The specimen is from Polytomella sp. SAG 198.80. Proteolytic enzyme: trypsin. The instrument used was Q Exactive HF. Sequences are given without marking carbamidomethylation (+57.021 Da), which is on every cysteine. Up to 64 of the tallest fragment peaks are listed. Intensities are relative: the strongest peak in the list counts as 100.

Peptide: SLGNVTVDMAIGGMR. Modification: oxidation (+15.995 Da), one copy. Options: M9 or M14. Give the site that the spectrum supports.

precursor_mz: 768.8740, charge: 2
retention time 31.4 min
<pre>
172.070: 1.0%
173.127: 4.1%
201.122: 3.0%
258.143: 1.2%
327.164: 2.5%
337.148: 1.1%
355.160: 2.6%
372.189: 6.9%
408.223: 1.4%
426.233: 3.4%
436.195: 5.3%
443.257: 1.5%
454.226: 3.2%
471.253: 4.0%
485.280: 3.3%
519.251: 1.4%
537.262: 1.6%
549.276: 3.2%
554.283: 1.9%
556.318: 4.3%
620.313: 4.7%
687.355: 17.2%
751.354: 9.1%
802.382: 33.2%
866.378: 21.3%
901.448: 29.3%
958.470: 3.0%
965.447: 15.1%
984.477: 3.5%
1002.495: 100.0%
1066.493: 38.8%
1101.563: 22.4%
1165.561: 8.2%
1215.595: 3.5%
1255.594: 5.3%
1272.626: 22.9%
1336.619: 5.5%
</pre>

The peptide is SLGNVTVDMAIGGM[+15.9949]R; the site is M14. A fit to y4 at 436.195, y6 at 620.313 and b11 at 1101.563 is obtained with M14 and not with M9.

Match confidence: 0.99
Fragment matches: 1002.50 is y10-CH4SO | 1066.49 is y10 | 802.38 is y8-CH4SO | 901.45 is y9-CH4SO | 1272.63 is y13-CH4SO | 1101.56 is b11 | 866.38 is y8 | 687.36 is y7-CH4SO | 965.45 is y9 | 751.35 is y7 | 1165.56 is y11 | 372.19 is b4 | 1336.62 is y13 | 436.20 is y4 | 620.31 is y6 | 556.32 is y6-CH4SO | 173.13 is a2 | 471.25 is b5 | 1215.60 is b13 | 485.28 is y5-CH4SO | 549.28 is y5 | 454.23 is b5-NH3 | 201.12 is b2 | 355.16 is b4-NH3 | 443.26 is a5 | 258.14 is b3 | 172.07 is int(GN)